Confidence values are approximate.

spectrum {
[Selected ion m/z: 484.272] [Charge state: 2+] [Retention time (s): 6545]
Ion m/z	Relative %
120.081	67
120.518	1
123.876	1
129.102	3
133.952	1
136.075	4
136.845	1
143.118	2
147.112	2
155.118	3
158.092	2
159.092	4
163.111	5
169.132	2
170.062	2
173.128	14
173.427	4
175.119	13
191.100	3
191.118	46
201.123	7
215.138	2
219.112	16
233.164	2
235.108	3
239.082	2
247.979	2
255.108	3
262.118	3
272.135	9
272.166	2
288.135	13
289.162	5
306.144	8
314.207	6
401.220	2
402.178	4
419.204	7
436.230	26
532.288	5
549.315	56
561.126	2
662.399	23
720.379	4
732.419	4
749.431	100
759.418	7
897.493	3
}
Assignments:
175.119 → y1+ +R
289.162 → y2+ +N
436.230 → y3+ +F
549.315 → y4+ +L
662.399 → y5+ +I
749.431 → y6+ +S
219.112 → b2+ +AF
306.144 → b3+ +S
158.092 → y1-NH3+
272.135 → y2-NH3+
419.204 → y3-NH3+
532.288 → y4-NH3+
288.135 → b3-H2O+
401.220 → b4-H2O+
191.118 → a2+
173.128 → SI-CO internal
201.123 → SI internal
235.108 → FS internal
262.118 → FN internal
314.207 → SIL internal
120.081 → imm(F)
First choice: AFSILFNR
Estimated probability: 99%
Close rivals: nothing close
Intensity explained: 85%
Cleavages seen: 6 of 7
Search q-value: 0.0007
Source protein: Cytosolic phospholipase A2 (PLA2G4A, P47712)
Position in protein: 396-403
Precursor neutral mass: 966.529 Da
Residues whose order the peaks leave open: A1-F2

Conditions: Species: Homo sapiens. Sample details: strain: HEK293T; material: cells; genotype: 3x-FLAG-viperin overexpression; treatment: anti-FLAG pull-down; extract: anti-FLAG immunoprecipitation. Protein cleavage by trypsin. Peptides were fragmented with HCD and the spectra were recorded on Orbitrap Fusion.